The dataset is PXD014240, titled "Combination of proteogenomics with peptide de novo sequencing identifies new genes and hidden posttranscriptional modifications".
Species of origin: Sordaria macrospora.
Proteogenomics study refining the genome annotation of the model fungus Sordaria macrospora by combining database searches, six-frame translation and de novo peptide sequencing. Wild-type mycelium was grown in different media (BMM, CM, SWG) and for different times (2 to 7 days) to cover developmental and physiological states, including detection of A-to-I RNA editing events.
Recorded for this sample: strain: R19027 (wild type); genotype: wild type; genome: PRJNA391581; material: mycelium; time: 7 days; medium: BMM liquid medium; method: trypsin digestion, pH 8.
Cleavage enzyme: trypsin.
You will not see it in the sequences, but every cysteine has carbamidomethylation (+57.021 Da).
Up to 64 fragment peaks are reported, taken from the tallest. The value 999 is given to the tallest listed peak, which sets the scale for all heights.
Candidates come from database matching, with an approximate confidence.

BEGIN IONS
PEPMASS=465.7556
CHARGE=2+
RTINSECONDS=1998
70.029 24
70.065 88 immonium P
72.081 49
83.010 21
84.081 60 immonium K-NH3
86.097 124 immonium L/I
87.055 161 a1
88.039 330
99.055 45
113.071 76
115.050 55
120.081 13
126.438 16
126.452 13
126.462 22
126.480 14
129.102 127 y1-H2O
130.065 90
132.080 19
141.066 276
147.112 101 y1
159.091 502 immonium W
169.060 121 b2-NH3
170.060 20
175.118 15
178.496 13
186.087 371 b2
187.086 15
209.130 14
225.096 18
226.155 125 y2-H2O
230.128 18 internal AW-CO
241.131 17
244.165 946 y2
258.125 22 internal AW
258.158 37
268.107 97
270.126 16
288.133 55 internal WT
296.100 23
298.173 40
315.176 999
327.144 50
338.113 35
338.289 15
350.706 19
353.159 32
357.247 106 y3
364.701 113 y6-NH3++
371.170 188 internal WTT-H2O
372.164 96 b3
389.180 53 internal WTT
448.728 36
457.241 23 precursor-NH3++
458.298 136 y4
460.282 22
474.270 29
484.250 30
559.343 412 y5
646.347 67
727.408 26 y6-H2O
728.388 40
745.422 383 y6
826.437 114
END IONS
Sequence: NAWTTLPK
P(correct): 99%
PTMs: none
Monoisotopic mass: 929.4971 Da
Intensity explained: 60%
Bond coverage: 6 of 7
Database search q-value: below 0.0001
Protein: Uncharacterized protein (SMACR_06385, A0A8S8ZIQ0)
Position in protein: 221-228
Taxon: Sordaria macrospora
Precursor neutral mass: 929.497 Da
Order not fixed by the main ion series: N1-A2